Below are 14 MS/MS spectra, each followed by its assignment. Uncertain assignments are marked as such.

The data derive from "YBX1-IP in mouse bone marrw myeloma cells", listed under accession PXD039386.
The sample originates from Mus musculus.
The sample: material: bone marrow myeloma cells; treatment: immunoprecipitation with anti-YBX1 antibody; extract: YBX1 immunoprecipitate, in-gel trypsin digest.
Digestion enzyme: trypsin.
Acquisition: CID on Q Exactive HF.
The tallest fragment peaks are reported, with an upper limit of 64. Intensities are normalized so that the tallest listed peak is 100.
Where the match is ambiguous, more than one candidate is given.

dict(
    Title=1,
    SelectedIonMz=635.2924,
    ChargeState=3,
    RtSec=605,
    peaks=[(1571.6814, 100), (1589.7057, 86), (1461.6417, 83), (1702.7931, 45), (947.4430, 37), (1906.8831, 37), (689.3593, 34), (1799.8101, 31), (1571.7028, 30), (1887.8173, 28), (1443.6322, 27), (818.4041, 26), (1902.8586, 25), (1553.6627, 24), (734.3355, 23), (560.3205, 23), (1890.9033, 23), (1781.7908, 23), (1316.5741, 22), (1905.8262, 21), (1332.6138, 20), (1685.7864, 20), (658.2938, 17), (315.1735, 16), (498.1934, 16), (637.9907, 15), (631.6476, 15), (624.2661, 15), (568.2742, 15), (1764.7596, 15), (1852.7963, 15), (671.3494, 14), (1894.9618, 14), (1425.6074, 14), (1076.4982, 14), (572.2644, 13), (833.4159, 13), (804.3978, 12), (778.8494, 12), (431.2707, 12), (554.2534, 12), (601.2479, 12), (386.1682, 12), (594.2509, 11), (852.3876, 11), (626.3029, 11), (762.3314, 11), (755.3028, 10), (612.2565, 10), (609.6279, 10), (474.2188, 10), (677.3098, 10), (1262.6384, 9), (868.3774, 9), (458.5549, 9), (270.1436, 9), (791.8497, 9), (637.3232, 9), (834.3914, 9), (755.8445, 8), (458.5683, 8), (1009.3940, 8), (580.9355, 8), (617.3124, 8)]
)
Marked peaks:
m/z 1589.7057: y12+
m/z 1461.6417: y11+
m/z 1702.7931: y13+
m/z 947.4430: y7+
m/z 689.3593: y5+
m/z 1571.7028: y12-H2O+
m/z 1443.6322: y11-H2O+
m/z 818.4041: y6+
m/z 560.3205: y4+
m/z 1332.6138: y10+
m/z 1685.7864: y13-NH3+
m/z 658.2938: y10-NH3++
m/z 671.3494: y5-H2O+
m/z 1076.4982: y8+
m/z 572.2644: b5+
m/z 431.2707: y3+
m/z 554.2534: b5-H2O+
m/z 386.1682: int QEQ
m/z 594.2509: y9-NH3++
m/z 474.2188: y7++
Top hit: NSLQEQQEEEEEARK(cam)
Reliability: 0.40
Other candidates: NSLQEQQEEEEE(cam)ARK, 0.25
Too few site-determining ions to place the modification firmly.

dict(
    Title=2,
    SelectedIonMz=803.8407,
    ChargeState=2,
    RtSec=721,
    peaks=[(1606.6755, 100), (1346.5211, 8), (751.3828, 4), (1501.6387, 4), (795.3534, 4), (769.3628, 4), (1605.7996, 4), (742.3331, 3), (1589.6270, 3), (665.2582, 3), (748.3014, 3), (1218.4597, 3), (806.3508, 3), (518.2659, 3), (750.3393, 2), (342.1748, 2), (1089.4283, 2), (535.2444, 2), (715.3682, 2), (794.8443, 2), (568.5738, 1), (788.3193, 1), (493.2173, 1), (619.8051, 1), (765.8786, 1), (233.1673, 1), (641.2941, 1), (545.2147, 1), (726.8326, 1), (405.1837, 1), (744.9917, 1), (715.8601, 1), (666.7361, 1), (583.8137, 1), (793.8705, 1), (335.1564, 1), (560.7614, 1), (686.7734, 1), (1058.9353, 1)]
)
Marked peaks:
m/z 1606.6755: parent+
m/z 1346.5211: y10+
m/z 769.3628: y6+
m/z 665.2582: y10-NH3++
m/z 1218.4597: y9+
m/z 518.2659: b4+
m/z 1089.4283: y8+
m/z 535.2444: y4+
m/z 794.8443: parent-H2O++
m/z 233.1673: a2+
m/z 545.2147: y8++
Top hit: LFQEC(cam)C(cam)PHSTD(cam)R
Reliability: 0.30
Other candidates: LFQEC(cam)C(cam)PH(cam)STDR, 0.10
Too few site-determining ions to place the modification firmly.

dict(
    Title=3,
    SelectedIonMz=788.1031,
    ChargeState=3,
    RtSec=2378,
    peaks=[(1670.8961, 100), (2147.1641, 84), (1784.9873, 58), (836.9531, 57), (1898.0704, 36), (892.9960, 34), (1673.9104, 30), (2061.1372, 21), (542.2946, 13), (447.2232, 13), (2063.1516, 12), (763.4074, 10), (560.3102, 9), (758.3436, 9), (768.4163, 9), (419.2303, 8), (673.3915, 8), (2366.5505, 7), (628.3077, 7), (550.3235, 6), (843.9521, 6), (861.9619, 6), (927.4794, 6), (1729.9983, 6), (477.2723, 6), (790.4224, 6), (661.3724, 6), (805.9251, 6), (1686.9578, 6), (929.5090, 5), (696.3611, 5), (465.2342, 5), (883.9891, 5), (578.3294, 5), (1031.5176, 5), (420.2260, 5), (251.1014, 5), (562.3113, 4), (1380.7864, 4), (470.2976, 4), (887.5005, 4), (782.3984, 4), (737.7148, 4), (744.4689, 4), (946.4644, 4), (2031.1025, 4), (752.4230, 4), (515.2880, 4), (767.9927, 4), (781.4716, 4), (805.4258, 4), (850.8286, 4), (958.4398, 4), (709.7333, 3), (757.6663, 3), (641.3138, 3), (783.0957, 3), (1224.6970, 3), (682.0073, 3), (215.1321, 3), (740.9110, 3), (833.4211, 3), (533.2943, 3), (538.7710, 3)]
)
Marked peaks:
m/z 1784.9873: y15+
m/z 1898.0704: y16+
m/z 892.9960: y15++
m/z 2061.1372: y17+
m/z 447.2232: b4-H2O+
m/z 560.3102: b5-H2O+
m/z 673.3915: b6-H2O+
m/z 550.3235: a5+
m/z 927.4794: y7+
m/z 477.2723: int LSYL
m/z 790.4224: y6+
m/z 661.3724: y5+
m/z 465.2342: b4+
m/z 883.9891: y15-H2O++
m/z 578.3294: b5+
Top hit: TLSYLLPAIVHINHQ(deam)PFLER
Reliability: 0.75

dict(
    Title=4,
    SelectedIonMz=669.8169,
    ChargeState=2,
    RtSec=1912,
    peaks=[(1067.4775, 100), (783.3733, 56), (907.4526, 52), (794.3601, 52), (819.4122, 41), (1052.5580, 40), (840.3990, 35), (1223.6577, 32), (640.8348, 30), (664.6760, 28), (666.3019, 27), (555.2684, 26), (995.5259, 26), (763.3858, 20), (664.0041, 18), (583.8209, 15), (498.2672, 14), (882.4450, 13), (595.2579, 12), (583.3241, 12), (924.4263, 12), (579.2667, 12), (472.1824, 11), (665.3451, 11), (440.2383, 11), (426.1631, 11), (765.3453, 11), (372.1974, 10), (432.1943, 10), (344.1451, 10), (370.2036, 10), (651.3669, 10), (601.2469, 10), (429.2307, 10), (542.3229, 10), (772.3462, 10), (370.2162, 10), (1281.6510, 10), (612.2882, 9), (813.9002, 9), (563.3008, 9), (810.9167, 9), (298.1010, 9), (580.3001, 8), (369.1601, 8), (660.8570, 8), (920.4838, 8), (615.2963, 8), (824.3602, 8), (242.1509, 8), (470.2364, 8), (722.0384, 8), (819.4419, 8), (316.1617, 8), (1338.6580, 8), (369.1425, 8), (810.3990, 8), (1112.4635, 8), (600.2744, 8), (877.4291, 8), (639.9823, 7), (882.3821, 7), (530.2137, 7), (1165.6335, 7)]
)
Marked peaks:
m/z 1067.4775: y7+
m/z 907.4526: y6+
m/z 794.3601: y5+
m/z 666.3019: y4+
m/z 579.2667: y3+
m/z 432.1943: b4+
Top hit: SAIC(cam)IQSWW(diox)R
Reliability: 0.45
Other candidates: SAIC(cam)IQSW(diox)WR, 0.45
Too few site-determining ions to place the modification firmly.

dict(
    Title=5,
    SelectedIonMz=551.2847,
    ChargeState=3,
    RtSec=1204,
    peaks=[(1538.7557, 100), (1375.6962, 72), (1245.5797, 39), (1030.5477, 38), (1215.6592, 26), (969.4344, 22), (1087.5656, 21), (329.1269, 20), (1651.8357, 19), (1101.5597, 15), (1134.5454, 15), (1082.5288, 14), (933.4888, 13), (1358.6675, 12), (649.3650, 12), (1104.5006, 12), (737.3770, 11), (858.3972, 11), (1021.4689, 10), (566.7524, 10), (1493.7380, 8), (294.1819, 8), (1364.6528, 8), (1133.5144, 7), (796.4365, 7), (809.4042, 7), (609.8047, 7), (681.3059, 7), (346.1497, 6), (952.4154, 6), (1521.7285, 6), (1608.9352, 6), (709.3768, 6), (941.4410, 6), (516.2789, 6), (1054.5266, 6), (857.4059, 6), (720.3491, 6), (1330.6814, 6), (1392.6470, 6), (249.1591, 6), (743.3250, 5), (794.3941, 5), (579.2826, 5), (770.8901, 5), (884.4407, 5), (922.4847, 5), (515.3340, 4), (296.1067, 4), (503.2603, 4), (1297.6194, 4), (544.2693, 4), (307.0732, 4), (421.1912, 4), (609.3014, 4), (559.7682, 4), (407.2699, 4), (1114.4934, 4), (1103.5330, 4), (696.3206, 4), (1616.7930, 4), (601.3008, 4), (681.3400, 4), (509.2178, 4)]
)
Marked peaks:
m/z 1538.7557: y11+
m/z 1375.6962: y10+
m/z 1245.5797: b9+
m/z 1030.5477: y8+
m/z 1215.6592: y9+
m/z 1651.8357: parent+
m/z 933.4888: y7+
m/z 1358.6675: b10+
m/z 649.3650: y5+
m/z 737.3770: int PHFNQL
m/z 294.1819: y2+
m/z 796.4365: y6+
m/z 1521.7285: y11-NH3+
m/z 1330.6814: a10+
m/z 249.1591: a2+
m/z 503.2603: int FNQL
m/z 407.2699: y3+
m/z 509.2178: int YC(cam)K(cam)
Top hit: IYC(cam)K(cam)PHFNQLFK
Reliability: 0.60
Other candidates: (cam)-IYC(cam)KPHFNQLFK, 0.10
Too few site-determining ions to place the modification firmly.

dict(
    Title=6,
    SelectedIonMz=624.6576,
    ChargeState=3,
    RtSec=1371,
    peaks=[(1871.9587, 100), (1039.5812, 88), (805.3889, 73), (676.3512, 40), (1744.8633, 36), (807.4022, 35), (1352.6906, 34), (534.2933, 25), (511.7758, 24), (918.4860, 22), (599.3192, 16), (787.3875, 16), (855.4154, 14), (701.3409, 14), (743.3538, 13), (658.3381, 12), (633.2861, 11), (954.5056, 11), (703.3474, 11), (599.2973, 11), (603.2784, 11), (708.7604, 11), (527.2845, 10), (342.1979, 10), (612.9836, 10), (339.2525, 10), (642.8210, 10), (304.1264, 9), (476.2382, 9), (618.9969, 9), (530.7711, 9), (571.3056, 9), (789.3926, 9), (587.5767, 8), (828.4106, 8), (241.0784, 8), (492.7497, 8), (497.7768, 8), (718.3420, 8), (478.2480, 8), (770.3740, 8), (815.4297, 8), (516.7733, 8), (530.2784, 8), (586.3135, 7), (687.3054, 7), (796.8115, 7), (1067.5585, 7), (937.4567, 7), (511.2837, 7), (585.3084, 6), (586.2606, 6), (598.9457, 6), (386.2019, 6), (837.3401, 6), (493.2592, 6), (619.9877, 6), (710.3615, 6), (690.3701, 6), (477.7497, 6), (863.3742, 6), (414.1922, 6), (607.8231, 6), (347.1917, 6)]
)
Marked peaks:
m/z 1871.9587: parent+
m/z 1039.5812: a10+
m/z 805.3889: y7+
m/z 676.3512: y6+
m/z 534.2933: b10++
m/z 918.4860: y8+
m/z 787.3875: y7-H2O+
m/z 701.3409: b6+
m/z 658.3381: y6-H2O+
m/z 954.5056: b9+
m/z 476.2382: y4+
m/z 571.3056: y5-H2O+
m/z 492.7497: y9-NH3++
m/z 586.3135: b5+
m/z 1067.5585: b10+
m/z 937.4567: b9-NH3+
m/z 690.3701: b13-NH3++
m/z 477.7497: b9++
m/z 347.1917: y3+
Top hit: KKVDDDLGT(-h2o)IESLEEAK
Reliability: 0.35

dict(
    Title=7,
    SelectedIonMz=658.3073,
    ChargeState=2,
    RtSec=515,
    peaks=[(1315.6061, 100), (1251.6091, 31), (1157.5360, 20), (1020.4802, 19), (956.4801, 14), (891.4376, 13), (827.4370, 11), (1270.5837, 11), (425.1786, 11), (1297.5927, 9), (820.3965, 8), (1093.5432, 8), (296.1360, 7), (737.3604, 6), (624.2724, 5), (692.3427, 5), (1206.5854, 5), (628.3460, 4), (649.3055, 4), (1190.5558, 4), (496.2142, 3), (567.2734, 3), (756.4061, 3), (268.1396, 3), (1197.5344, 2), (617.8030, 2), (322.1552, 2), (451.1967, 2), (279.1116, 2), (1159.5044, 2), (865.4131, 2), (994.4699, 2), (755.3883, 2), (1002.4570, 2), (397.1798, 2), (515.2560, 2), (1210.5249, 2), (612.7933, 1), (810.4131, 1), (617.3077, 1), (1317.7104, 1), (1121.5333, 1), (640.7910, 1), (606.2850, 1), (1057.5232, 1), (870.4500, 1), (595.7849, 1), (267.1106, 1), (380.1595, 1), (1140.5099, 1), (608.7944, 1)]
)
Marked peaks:
m/z 1315.6061: parent+
m/z 1157.5360: y9+
m/z 1020.4802: y8+
m/z 956.4801: y8-CH4SO+
m/z 891.4376: y7+
m/z 827.4370: y7-CH4SO+
m/z 425.1786: b3+
m/z 820.3965: y6+
m/z 1093.5432: y9-CH4SO+
m/z 296.1360: b2+
m/z 737.3604: b6+
m/z 624.2724: b5+
m/z 692.3427: y5+
m/z 628.3460: y5-CH4SO+
m/z 649.3055: parent-H2O++
m/z 496.2142: b4+
m/z 756.4061: y6-CH4SO+
m/z 268.1396: a2+
m/z 322.1552: y2+
m/z 451.1967: y3+
m/z 865.4131: b7+
m/z 994.4699: b8+
m/z 1002.4570: y8-H2O+
m/z 397.1798: a3+
m/z 515.2560: y4-CH4SO+
m/z 1140.5099: y9-NH3+
Top hit: (cam)-THEAQIQEM(ox)R
Reliability: 0.70
Other candidates: TH(cam)EAQIQEM(ox)R, 0.15
Too few site-determining ions to place the modification firmly.

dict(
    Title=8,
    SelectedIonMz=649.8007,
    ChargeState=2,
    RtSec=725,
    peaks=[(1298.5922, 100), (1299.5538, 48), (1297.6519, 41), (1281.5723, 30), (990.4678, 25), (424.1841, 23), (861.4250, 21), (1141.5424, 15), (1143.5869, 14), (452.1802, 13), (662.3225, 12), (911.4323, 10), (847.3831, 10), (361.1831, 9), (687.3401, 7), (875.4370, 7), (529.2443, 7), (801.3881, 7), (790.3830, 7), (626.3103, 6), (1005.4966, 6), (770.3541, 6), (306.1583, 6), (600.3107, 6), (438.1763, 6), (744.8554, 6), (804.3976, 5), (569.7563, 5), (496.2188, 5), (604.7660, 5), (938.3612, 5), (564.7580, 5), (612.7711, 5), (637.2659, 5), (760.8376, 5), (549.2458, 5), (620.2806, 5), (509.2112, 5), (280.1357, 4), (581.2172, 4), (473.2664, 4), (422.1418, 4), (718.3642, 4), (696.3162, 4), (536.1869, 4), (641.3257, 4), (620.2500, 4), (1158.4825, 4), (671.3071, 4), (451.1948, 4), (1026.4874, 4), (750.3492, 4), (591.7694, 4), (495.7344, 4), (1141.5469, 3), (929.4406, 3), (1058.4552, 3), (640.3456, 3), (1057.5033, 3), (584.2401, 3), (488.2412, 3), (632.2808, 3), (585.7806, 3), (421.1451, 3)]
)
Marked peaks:
m/z 1298.5922: parent+
m/z 990.4678: y8+
m/z 861.4250: y7+
m/z 662.3225: y5+
m/z 790.3830: y6+
m/z 306.1583: y2+
m/z 438.1763: b3+
m/z 637.2659: b5+
m/z 549.2458: y4+
m/z 509.2112: b4+
m/z 620.2500: b5-NH3+
m/z 750.3492: b6+
m/z 495.7344: y8++
m/z 421.1451: b3-NH3+
Top hit: NH(cam)EAQIQDMR
Reliability: 0.65
Other candidates: (cam)-NHEAQIQDMR, 0.05
Too few site-determining ions to place the modification firmly.

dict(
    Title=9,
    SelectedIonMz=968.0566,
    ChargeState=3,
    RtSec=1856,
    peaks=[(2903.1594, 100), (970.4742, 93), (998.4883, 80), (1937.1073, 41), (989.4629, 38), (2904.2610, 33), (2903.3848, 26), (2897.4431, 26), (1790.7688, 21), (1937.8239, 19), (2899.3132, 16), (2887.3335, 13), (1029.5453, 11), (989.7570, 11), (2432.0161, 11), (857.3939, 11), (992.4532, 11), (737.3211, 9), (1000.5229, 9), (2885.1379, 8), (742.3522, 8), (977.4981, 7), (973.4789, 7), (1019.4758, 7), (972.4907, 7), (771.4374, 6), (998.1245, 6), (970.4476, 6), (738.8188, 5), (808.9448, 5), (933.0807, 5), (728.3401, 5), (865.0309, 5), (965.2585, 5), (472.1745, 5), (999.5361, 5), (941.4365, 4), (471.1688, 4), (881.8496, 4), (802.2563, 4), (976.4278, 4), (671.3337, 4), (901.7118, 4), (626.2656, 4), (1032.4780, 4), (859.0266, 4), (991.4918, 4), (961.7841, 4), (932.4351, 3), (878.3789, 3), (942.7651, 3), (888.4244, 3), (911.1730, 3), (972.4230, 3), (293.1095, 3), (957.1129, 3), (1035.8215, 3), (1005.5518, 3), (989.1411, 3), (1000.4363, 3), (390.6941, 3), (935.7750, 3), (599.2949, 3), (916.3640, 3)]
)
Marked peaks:
m/z 1790.7688: y15+
m/z 1937.8239: y16+
m/z 2432.0161: y20+
m/z 737.3211: y12++
m/z 471.1688: b3+
m/z 802.2563: b6+
m/z 878.3789: y7-NH3+
m/z 390.6941: y6++
Top hit: YFC(cam)C(cam)GNYFPGYPC(cam)YGTN(deam)FHGTYR
Reliability: 0.60

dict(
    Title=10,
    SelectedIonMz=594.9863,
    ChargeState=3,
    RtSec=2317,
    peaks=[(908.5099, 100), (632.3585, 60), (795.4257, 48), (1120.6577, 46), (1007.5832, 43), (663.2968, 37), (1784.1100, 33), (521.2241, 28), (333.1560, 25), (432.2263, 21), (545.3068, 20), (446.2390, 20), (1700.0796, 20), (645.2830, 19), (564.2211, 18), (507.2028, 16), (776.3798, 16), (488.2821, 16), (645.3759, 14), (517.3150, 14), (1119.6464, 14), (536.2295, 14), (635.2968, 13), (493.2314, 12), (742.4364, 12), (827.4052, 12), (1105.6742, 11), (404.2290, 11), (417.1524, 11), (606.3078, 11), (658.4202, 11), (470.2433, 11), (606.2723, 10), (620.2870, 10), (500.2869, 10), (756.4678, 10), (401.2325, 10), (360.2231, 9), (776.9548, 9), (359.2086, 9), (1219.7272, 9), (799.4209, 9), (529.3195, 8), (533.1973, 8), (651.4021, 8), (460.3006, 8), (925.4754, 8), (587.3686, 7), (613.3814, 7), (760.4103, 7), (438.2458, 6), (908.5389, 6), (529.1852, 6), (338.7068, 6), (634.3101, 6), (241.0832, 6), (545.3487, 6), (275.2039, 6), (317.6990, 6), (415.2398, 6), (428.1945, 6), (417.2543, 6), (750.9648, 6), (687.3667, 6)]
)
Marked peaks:
m/z 908.5099: y7+
m/z 632.3585: y5+
m/z 795.4257: y6+
m/z 1120.6577: y9+
m/z 1007.5832: y8+
m/z 663.2968: b7+
m/z 521.2241: int LYDE
m/z 333.1560: int GGAF
m/z 446.2390: y7-NH3++
m/z 645.2830: b7-H2O+
m/z 564.2211: b6+
m/z 776.3798: b8+
m/z 536.2295: a6+
m/z 635.2968: a7+
m/z 417.1524: b5+
m/z 1219.7272: y10+
m/z 275.2039: y2+
Top hit: (carb)-GMGGAFVLVLYDEIKK
Reliability: 0.80

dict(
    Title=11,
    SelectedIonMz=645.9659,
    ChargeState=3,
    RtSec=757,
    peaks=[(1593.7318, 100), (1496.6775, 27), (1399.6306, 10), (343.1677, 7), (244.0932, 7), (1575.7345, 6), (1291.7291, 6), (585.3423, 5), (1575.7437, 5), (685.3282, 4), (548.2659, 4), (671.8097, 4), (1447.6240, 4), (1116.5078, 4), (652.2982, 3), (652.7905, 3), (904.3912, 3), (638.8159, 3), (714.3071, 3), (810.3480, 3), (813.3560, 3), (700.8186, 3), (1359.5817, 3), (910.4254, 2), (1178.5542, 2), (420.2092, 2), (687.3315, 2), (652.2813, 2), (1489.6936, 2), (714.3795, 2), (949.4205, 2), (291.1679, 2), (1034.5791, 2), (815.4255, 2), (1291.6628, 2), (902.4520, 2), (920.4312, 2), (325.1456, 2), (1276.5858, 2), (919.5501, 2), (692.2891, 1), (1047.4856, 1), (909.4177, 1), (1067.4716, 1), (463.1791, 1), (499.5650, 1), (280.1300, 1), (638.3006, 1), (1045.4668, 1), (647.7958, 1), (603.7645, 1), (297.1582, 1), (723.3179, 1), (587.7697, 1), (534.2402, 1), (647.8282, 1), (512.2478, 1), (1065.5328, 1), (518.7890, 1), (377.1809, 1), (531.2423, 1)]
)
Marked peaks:
m/z 1593.7318: y15+
m/z 1496.6775: y14+
m/z 1399.6306: y13+
m/z 343.1677: b3+
m/z 244.0932: b2+
m/z 1575.7345: y15-H2O+
m/z 685.3282: y6+
m/z 548.2659: y5+
m/z 671.8097: y12++
m/z 1116.5078: y10+
m/z 420.2092: y4+
m/z 291.1679: y3+
m/z 325.1456: b3-H2O+
m/z 1045.4668: y9+
m/z 531.2423: y5-NH3+
Top hit: ENVPPGPEAC(pam)SVHQEGSK
Reliability: 0.70

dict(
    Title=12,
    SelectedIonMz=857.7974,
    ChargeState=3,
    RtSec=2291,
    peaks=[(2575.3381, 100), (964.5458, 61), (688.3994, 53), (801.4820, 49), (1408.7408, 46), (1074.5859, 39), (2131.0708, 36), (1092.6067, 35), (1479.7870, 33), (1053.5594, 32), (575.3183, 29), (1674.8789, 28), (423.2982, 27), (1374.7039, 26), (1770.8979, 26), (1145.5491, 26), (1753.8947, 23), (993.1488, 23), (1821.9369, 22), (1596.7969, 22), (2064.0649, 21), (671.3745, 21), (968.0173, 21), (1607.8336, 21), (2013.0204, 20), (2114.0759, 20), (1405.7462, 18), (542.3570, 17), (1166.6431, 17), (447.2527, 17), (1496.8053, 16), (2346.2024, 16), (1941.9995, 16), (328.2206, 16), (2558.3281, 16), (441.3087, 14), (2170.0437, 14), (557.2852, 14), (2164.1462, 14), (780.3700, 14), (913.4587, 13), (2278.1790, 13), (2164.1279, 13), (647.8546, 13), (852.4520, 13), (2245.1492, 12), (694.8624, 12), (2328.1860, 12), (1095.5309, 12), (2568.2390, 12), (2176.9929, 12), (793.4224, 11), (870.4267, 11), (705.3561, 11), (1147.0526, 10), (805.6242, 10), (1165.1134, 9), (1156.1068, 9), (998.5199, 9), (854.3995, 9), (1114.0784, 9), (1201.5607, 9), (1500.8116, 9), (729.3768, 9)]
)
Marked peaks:
m/z 964.5458: y8+
m/z 688.3994: y6+
m/z 801.4820: y7+
m/z 1408.7408: b13+
m/z 1074.5859: y9-H2O+
m/z 2131.0708: y19+
m/z 1092.6067: y9+
m/z 1479.7870: b14+
m/z 1053.5594: b10+
m/z 575.3183: y5+
m/z 423.2982: b4-H2O+
m/z 1770.8979: b16+
m/z 1753.8947: b16-NH3+
m/z 671.3745: y6-NH3+
m/z 1607.8336: b15+
m/z 2013.0204: y18-NH3+
m/z 2114.0759: y19-NH3+
m/z 1405.7462: y12+
m/z 542.3570: b5+
m/z 1166.6431: b11+
m/z 447.2527: y4+
m/z 328.2206: b3+
m/z 441.3087: b4+
m/z 694.8624: y12-NH3++
m/z 2328.1860: y21-NH3+
m/z 1114.0784: y20-NH3++
m/z 1500.8116: y13-H2O+
Top hit: IITITGT(-h2o)QDQIQNAQYLLQNSVK
Reliability: 0.45
Other candidates: IITITGTQD(-h2o)QIQNAQYLLQNSVK, 0.30; IITIT(-h2o)GTQDQIQNAQYLLQNSVK, 0.05
Too few site-determining ions to place the modification firmly.

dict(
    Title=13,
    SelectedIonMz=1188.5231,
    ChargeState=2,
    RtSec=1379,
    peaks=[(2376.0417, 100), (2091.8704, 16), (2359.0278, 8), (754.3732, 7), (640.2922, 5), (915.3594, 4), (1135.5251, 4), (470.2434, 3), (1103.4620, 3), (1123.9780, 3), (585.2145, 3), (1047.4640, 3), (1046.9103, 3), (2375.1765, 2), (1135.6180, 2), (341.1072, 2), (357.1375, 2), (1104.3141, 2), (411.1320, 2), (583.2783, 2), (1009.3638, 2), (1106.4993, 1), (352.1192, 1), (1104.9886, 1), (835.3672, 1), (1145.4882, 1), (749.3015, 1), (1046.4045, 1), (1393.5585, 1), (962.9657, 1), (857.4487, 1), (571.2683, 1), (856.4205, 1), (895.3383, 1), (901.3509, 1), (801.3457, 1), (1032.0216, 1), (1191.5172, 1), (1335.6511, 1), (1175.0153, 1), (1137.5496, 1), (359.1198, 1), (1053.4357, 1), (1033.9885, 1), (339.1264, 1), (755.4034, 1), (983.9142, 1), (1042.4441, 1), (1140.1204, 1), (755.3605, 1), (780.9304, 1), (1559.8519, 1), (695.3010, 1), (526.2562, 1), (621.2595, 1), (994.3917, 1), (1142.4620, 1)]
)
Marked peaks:
m/z 2091.8704: y19+
m/z 754.3732: b8+
m/z 640.2922: y6+
m/z 915.3594: y8+
m/z 1103.4620: y20++
m/z 583.2783: y5+
m/z 526.2562: b6+
m/z 1142.4620: y10+
Top hit: VANPSGN(deam)LTDTYVQDC(cam)GDGTYK
Reliability: 0.85

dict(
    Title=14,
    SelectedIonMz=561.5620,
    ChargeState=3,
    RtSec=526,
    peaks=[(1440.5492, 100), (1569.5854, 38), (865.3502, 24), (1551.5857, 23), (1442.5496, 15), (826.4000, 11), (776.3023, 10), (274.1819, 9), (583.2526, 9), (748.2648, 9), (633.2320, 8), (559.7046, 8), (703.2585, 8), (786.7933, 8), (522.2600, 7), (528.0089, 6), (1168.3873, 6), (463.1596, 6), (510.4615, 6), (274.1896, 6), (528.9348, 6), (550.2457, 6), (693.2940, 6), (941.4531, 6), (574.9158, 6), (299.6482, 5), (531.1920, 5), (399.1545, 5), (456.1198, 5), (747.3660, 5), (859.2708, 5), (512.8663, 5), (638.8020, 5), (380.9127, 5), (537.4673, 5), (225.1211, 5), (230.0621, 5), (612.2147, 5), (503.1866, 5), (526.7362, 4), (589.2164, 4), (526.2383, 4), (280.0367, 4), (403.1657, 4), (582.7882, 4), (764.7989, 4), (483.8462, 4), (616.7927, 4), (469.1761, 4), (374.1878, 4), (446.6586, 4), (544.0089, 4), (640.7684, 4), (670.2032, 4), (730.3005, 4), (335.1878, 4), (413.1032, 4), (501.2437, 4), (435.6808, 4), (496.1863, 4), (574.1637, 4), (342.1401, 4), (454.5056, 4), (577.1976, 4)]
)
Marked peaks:
m/z 1440.5492: y12+
m/z 1569.5854: y13+
m/z 865.3502: y8+
m/z 1551.5857: y13-H2O+
m/z 776.3023: y13-H2O++
m/z 583.2526: y10++
m/z 274.1896: y2+
m/z 693.2940: y6+
m/z 225.1211: b2-H2O+
m/z 403.1657: b3+
m/z 640.7684: y11++
Top hit: IEC(cam)DDK(cam)GDGSC(cam)DVR
Reliability: 0.45
Other candidates: IEC(cam)DD(cam)KGDGSC(cam)DVR, 0.10; IEC(cam)DDKGD(cam)GSC(cam)DVR, 0.10; IEC(cam)DDKGDGSC(cam)D(cam)VR, 0.05
Too few site-determining ions to place the modification firmly.